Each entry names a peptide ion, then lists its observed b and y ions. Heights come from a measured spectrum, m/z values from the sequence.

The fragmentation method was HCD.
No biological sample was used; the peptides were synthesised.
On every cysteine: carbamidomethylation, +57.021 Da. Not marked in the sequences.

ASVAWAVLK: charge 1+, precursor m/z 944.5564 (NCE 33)
147.113	26	y1+
159.076	6	b2+
258.145	25	b3+
260.197	33	y2+
329.182	56	b4+
359.265	45	y3+
430.302	65	y4+
515.261	50	b5+
586.298	100	b6+
616.382	52	y5+
685.367	39	b7+
687.419	19	y6+

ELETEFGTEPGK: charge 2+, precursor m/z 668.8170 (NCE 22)
147.113	3	y1+
204.134	5	y2+
243.134	30	b2+
301.187	100	y3+
372.177	18	b3+
430.230	17	y4+
473.224	6	b4+
483.232	11	y9++
531.277	10	y5+
547.754	11	y10++
588.299	62	y6+
602.267	11	b5+
604.296	3	y11++
735.367	85	y7+
749.335	6	b6+
806.357	2	b7+
864.410	31	y8+
907.404	3	b8+
965.457	51	y9+
1036.447	10	b9+
1094.500	46	y10+

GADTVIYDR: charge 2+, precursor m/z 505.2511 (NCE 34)
129.066	24	b2+
175.119	30	y1+
244.093	13	b3+
290.146	6	y2+
345.140	11	b4+
444.209	3	b5+
453.209	36	y3+
566.293	100	y4+
665.362	39	y5+
766.409	21	y6+
881.436	18	y7+

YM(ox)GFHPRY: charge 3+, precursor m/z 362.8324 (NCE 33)
182.081	4	y1+
218.121	5	y3++
286.651	16	y4++
311.106	4	b2+
338.182	10	y2+
360.185	3	y5++
368.127	4	b3+
388.696	5	y6++
435.235	100	y3+
462.213	3	y7++
572.294	27	y4+
719.362	6	y5+
776.384	7	y6+

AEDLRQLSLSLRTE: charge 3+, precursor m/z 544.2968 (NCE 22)
148.060	4	y1+
201.087	46	b2+
249.108	5	y2+
303.166	9	y5++
316.114	9	b3+
357.182	9	b6++
359.708	12	y6++
403.224	5	y7++
405.209	14	y3+
413.725	16	b7++
457.241	25	b8++
513.783	9	b9++
518.293	25	y4+
557.299	5	b10++
585.299	4	b5+
601.846	7	y10++
605.325	100	y5+
658.388	9	y11++
713.358	16	b6+
715.902	63	y12++
718.409	44	y6+
780.423	5	y13++
805.441	33	y7+
826.442	11	b7+
913.474	18	b8+

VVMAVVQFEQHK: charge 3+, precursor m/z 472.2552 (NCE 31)
147.113	35	y1+
199.144	76	b2+
284.172	33	y2+
330.185	8	b3+
401.222	29	b4+
408.704	11	y6++
412.230	14	y3+
458.238	39	y7++
500.290	15	b5+
507.772	29	y8++
541.273	26	y4+
543.291	45	y9++
608.811	56	y10++
658.345	13	y11++
688.341	89	y5+
816.400	78	y6+
915.468	100	y7+
1014.537	30	y8+
1085.574	20	y9+

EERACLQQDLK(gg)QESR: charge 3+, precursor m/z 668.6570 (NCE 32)
175.119	17	y1+
262.151	46	y2+
323.634	8	b5++
381.199	13	y5++
391.194	26	y3+
415.194	14	b3+
437.741	15	y6++
444.206	9	b7++
486.231	6	b4+
519.252	100	y4+
565.748	6	b9++
646.261	52	b5+
759.345	73	b6+
761.390	96	y5+
874.474	41	y6+
887.404	65	b7+
989.501	65	y7+
1015.463	19	b8+
1117.560	44	y8+
1130.490	50	b9+
1243.574	19	b10+

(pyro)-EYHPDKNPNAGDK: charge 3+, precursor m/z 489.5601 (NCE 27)
147.113	11	y1+
262.140	1	y2+
301.151	39	y6++
319.161	6	y3+
358.172	4	y7++
390.198	15	y4+
412.162	56	b3+
422.220	6	y8++
433.693	12	b7++
479.733	4	y9++
482.220	2	b8++
504.241	9	y5+
528.259	100	y10++
539.241	4	b9++
574.760	3	b10++
601.294	41	y6+
624.241	5	b5+
660.784	17	b12++
715.337	5	y7+
752.336	15	b6+
843.432	2	y8+
866.379	7	b7+
958.459	1	y9+

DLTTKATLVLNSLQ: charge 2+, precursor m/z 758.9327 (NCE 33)
147.076	100	y1+
229.118	13	b2+
260.160	38	y2+
330.166	6	b3+
347.193	7	y3+
422.742	3	b8++
431.214	2	b4+
461.235	5	y4+
472.277	8	b9++
528.819	4	b10++
559.309	4	b5+
574.320	7	y5+
629.356	17	b12++
630.346	12	b6+
673.388	2	y6+
731.393	11	b7+
844.477	19	b8+
943.546	34	b9+
1056.630	13	b10+
1170.673	3	b11+
1257.705	3	b12+

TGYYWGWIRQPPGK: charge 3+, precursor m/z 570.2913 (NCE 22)
159.076	22	b2+
322.140	21	b3+
398.240	4	y4+
485.203	4	b4+
491.285	1	y8++
519.796	22	y9++
612.835	58	y10++
671.282	1	b5+
694.367	100	y11++
775.899	66	y12++
804.410	37	y13++

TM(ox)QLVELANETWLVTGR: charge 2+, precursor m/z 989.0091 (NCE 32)
175.119	20	y1+
232.140	17	y2+
249.090	43	b2+
333.188	41	y3+
377.149	70	b3+
432.257	18	y4+
490.233	58	b4+
545.341	21	y5+
589.301	17	b5+
718.344	12	b6+
731.420	20	y6+
831.428	8	b7+
832.468	19	y7+
961.510	17	y8+
1075.553	61	y9+
1145.551	5	b10+
1146.590	78	y10+
1259.674	58	y11+
1388.717	100	y12+
1487.785	71	y13+
1600.869	21	y14+
1728.928	9	y15+

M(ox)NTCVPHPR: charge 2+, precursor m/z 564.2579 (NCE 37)
175.119	9	y1+
253.645	3	y4++
262.086	28	b2+
272.172	38	y2+
363.133	12	b3+
409.231	8	y3+
506.283	100	y4+
523.164	4	b4+
605.352	16	y5+
765.382	37	y6+
866.430	28	y7+
980.473	10	y8+